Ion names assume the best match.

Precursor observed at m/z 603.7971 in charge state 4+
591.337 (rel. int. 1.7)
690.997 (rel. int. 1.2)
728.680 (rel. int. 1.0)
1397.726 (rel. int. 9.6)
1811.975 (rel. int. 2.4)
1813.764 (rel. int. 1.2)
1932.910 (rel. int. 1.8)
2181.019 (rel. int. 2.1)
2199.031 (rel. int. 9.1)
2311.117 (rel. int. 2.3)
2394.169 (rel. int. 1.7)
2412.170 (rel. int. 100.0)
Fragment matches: 591.34: y5, 1397.73: y11, 1932.91: y15, 2311.12: y18 +LQH, 2181.02: y17-NH3, 2412.17: precursor
Best match: TLQHFPC(cam)MPSHWLWGHHLK
Match confidence: 60%
Lower-ranked matches: none of these - 40%
Precursor neutral mass: 2411.159 Da

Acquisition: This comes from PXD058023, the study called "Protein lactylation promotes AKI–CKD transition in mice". Sample organism: Mus musculus. Recorded for this sample: material: kidney. Protease: trypsin. Instrument = timsTOF Pro. Note that fragments of known charge are reported as if singly charged.